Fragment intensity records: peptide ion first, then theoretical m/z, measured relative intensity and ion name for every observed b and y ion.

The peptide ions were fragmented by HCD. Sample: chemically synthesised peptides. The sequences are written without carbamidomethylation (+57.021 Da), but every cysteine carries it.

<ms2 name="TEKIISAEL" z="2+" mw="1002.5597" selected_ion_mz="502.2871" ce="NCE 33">
<peak_list>
  <ion mz="132.102" intensity="100" assignment="y1+"/>
  <ion mz="231.098" intensity="17" assignment="b2+"/>
  <ion mz="261.145" intensity="9" assignment="y2+"/>
  <ion mz="336.700" intensity="2" assignment="b6++"/>
  <ion mz="359.193" intensity="14" assignment="b3+"/>
  <ion mz="472.277" intensity="34" assignment="b4+"/>
  <ion mz="585.361" intensity="19" assignment="b5+"/>
  <ion mz="672.393" intensity="12" assignment="b6+"/>
  <ion mz="743.430" intensity="27" assignment="b7+"/>
  <ion mz="773.477" intensity="10" assignment="y7+"/>
  <ion mz="872.472" intensity="16" assignment="b8+"/>
</peak_list>
</ms2>

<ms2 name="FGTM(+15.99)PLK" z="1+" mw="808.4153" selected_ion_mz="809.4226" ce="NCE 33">
<peak_list>
  <ion mz="147.113" intensity="17" assignment="y1+"/>
  <ion mz="205.097" intensity="6" assignment="b2+"/>
  <ion mz="260.197" intensity="11" assignment="y2+"/>
  <ion mz="306.145" intensity="22" assignment="b3+"/>
  <ion mz="357.250" intensity="100" assignment="y3+"/>
  <ion mz="453.180" intensity="13" assignment="b4+"/>
  <ion mz="504.285" intensity="6" assignment="y4+"/>
  <ion mz="550.233" intensity="3" assignment="b5+"/>
  <ion mz="605.333" intensity="3" assignment="y5+"/>
  <ion mz="663.317" intensity="2" assignment="b6+"/>
</peak_list>
</ms2>

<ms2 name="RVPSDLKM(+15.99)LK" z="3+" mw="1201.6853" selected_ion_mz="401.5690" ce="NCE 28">
<peak_list>
  <ion mz="147.113" intensity="9" assignment="y1+"/>
  <ion mz="256.177" intensity="20" assignment="b2+"/>
  <ion mz="260.197" intensity="4" assignment="y2+"/>
  <ion mz="268.167" intensity="3" assignment="y4++"/>
  <ion mz="324.709" intensity="62" assignment="y5++"/>
  <ion mz="382.223" intensity="2" assignment="y6++"/>
  <ion mz="407.232" intensity="16" assignment="y3+"/>
  <ion mz="440.262" intensity="10" assignment="b4+"/>
  <ion mz="472.255" intensity="3" assignment="b8++"/>
  <ion mz="474.265" intensity="2" assignment="y8++"/>
  <ion mz="528.797" intensity="3" assignment="b9++"/>
  <ion mz="535.327" intensity="25" assignment="y4+"/>
  <ion mz="555.289" intensity="100" assignment="b5+"/>
  <ion mz="648.411" intensity="4" assignment="y5+"/>
  <ion mz="668.373" intensity="8" assignment="b6+"/>
  <ion mz="763.438" intensity="2" assignment="y6+"/>
  <ion mz="796.468" intensity="7" assignment="b7+"/>
</peak_list>
</ms2>

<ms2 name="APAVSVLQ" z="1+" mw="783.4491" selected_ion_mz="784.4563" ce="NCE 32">
<peak_list>
  <ion mz="147.076" intensity="32" assignment="y1+"/>
  <ion mz="169.097" intensity="75" assignment="b2+"/>
  <ion mz="240.134" intensity="100" assignment="b3+"/>
  <ion mz="260.160" intensity="58" assignment="y2+"/>
  <ion mz="339.203" intensity="86" assignment="b4+"/>
  <ion mz="426.235" intensity="57" assignment="b5+"/>
  <ion mz="446.261" intensity="11" assignment="y4+"/>
  <ion mz="525.303" intensity="62" assignment="b6+"/>
  <ion mz="545.329" intensity="10" assignment="y5+"/>
  <ion mz="638.387" intensity="28" assignment="b7+"/>
  <ion mz="713.419" intensity="8" assignment="y7+"/>
</peak_list>
</ms2>

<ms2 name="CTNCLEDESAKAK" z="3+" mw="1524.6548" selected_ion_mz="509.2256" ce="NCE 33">
<peak_list>
  <ion mz="147.113" intensity="19" assignment="y1+"/>
  <ion mz="209.145" intensity="1" assignment="y4++"/>
  <ion mz="218.150" intensity="28" assignment="y2+"/>
  <ion mz="252.661" intensity="11" assignment="y5++"/>
  <ion mz="262.086" intensity="28" assignment="b2+"/>
  <ion mz="317.182" intensity="6" assignment="y6++"/>
  <ion mz="346.245" intensity="22" assignment="y3+"/>
  <ion mz="374.695" intensity="20" assignment="y7++"/>
  <ion mz="376.129" intensity="33" assignment="b3+"/>
  <ion mz="417.282" intensity="25" assignment="y4+"/>
  <ion mz="439.217" intensity="10" assignment="y8++"/>
  <ion mz="495.759" intensity="9" assignment="y9++"/>
  <ion mz="504.314" intensity="72" assignment="y5+"/>
  <ion mz="536.159" intensity="100" assignment="b4+"/>
  <ion mz="575.774" intensity="17" assignment="y10++"/>
  <ion mz="632.796" intensity="18" assignment="y11++"/>
  <ion mz="633.357" intensity="31" assignment="y6+"/>
  <ion mz="649.243" intensity="15" assignment="b5+"/>
  <ion mz="683.319" intensity="8" assignment="y12++"/>
  <ion mz="748.384" intensity="70" assignment="y7+"/>
  <ion mz="778.286" intensity="4" assignment="b6+"/>
  <ion mz="877.426" intensity="40" assignment="y8+"/>
  <ion mz="893.313" intensity="5" assignment="b7+"/>
  <ion mz="990.510" intensity="11" assignment="y9+"/>
  <ion mz="1150.541" intensity="3" assignment="y10+"/>
</peak_list>
</ms2>

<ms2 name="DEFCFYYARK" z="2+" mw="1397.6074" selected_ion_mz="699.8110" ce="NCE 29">
<peak_list>
  <ion mz="147.113" intensity="10" assignment="y1+"/>
  <ion mz="245.077" intensity="94" assignment="b2+"/>
  <ion mz="303.214" intensity="11" assignment="y2+"/>
  <ion mz="374.251" intensity="24" assignment="y3+"/>
  <ion mz="392.145" intensity="34" assignment="b3+"/>
  <ion mz="424.227" intensity="1" assignment="y6++"/>
  <ion mz="504.242" intensity="41" assignment="y7++"/>
  <ion mz="537.314" intensity="48" assignment="y4+"/>
  <ion mz="552.176" intensity="14" assignment="b4+"/>
  <ion mz="577.776" intensity="93" assignment="y8++"/>
  <ion mz="642.298" intensity="19" assignment="y9++"/>
  <ion mz="847.446" intensity="100" assignment="y6+"/>
  <ion mz="862.308" intensity="2" assignment="b6+"/>
  <ion mz="1007.477" intensity="79" assignment="y7+"/>
  <ion mz="1154.545" intensity="29" assignment="y8+"/>
  <ion mz="1252.509" intensity="3" assignment="b9+"/>
</peak_list>
</ms2>

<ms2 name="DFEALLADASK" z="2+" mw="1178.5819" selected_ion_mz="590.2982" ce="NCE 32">
<peak_list>
  <ion mz="147.113" intensity="12" assignment="y1+"/>
  <ion mz="234.145" intensity="19" assignment="y2+"/>
  <ion mz="263.103" intensity="93" assignment="b2+"/>
  <ion mz="305.182" intensity="31" assignment="y3+"/>
  <ion mz="359.211" intensity="2" assignment="y7++"/>
  <ion mz="392.145" intensity="60" assignment="b3+"/>
  <ion mz="420.209" intensity="35" assignment="y4+"/>
  <ion mz="463.182" intensity="35" assignment="b4+"/>
  <ion mz="491.246" intensity="72" assignment="y5+"/>
  <ion mz="576.266" intensity="11" assignment="b5+"/>
  <ion mz="604.330" intensity="100" assignment="y6+"/>
  <ion mz="689.350" intensity="2" assignment="b6+"/>
  <ion mz="717.414" intensity="74" assignment="y7+"/>
  <ion mz="788.451" intensity="92" assignment="y8+"/>
  <ion mz="917.494" intensity="72" assignment="y9+"/>
</peak_list>
</ms2>

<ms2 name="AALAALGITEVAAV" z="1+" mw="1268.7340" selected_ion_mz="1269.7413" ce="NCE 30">
<peak_list>
  <ion mz="256.166" intensity="20" assignment="b3+"/>
  <ion mz="327.203" intensity="33" assignment="b4+"/>
  <ion mz="398.240" intensity="59" assignment="b5+"/>
  <ion mz="511.324" intensity="37" assignment="b6+"/>
  <ion mz="568.345" intensity="100" assignment="b7+"/>
  <ion mz="681.429" intensity="35" assignment="b8+"/>
  <ion mz="782.477" intensity="12" assignment="b9+"/>
  <ion mz="911.520" intensity="12" assignment="b10+"/>
  <ion mz="1010.588" intensity="10" assignment="b11+"/>
  <ion mz="1081.625" intensity="3" assignment="b12+"/>
</peak_list>
</ms2>

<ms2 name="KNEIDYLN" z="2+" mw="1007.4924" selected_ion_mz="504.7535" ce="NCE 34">
<peak_list>
  <ion mz="133.061" intensity="100" assignment="y1+"/>
  <ion mz="243.145" intensity="6" assignment="b2+"/>
  <ion mz="246.145" intensity="11" assignment="y2+"/>
  <ion mz="372.188" intensity="8" assignment="b3+"/>
  <ion mz="485.272" intensity="12" assignment="b4+"/>
  <ion mz="600.299" intensity="27" assignment="b5+"/>
  <ion mz="763.362" intensity="44" assignment="b6+"/>
  <ion mz="876.446" intensity="11" assignment="b7+"/>
</peak_list>
</ms2>

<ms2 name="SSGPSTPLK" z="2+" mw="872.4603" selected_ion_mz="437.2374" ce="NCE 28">
<peak_list>
  <ion mz="147.113" intensity="28" assignment="y1+"/>
  <ion mz="175.071" intensity="33" assignment="b2+"/>
  <ion mz="232.093" intensity="3" assignment="b3+"/>
  <ion mz="260.197" intensity="6" assignment="y2+"/>
  <ion mz="321.695" intensity="93" assignment="y6++"/>
  <ion mz="350.205" intensity="32" assignment="y7++"/>
  <ion mz="357.250" intensity="51" assignment="y3+"/>
  <ion mz="393.721" intensity="10" assignment="y8++"/>
  <ion mz="458.297" intensity="12" assignment="y4+"/>
  <ion mz="545.329" intensity="47" assignment="y5+"/>
  <ion mz="642.382" intensity="48" assignment="y6+"/>
  <ion mz="699.404" intensity="100" assignment="y7+"/>
  <ion mz="786.436" intensity="10" assignment="y8+"/>
</peak_list>
</ms2>